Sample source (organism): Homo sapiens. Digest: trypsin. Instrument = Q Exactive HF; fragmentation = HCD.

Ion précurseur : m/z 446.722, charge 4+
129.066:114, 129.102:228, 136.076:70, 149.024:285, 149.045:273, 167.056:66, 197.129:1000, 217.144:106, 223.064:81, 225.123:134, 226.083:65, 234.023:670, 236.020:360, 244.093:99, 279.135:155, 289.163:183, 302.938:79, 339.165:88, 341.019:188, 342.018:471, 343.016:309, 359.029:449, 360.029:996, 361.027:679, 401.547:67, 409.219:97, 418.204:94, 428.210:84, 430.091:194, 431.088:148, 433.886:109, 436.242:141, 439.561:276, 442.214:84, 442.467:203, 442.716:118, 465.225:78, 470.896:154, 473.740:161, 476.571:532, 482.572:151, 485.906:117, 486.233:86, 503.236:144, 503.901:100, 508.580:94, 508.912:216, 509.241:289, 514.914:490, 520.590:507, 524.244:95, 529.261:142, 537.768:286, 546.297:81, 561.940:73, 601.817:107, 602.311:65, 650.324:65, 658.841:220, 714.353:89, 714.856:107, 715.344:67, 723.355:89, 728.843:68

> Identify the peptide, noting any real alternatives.
[-17.0265]-QLNENKQERDKENR, probability 99%

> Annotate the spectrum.
197.129: a2, 225.123: b2, 289.163: y2, 339.165: b3, 401.547: y9+++, 409.219: y6++, 418.204: y3, 439.561: y10+++, 442.214: parent-H2O++++, 442.467: parent-NH3++++, 442.716: parent-NH3++++ isotope, 465.225: y7-NH3++, 473.740: y7++, 482.572: y11+++, 486.233: internal-NENK, 520.590: y12+++, 529.261: y8-NH3++, 537.768: y8++, 546.297: y4, 601.817: y9++, 650.324: y10-NH3++, 658.841: y10++, 714.353: y11-H2O++, 714.856: y11-NH3++, 723.355: y11++

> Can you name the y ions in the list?
y2, y3, y4, y6, y7, y8, y9, y10, y11 and y12.

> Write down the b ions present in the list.
b2 and b3.

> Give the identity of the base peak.
The m/z 197.129 peak is a2, meaning the first 2 residues (QL), charge 1+, minus CO.

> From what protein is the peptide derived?
Splicing factor U2AF 65 kDa subunit (U2AF2, P26368), residues 10 to 23.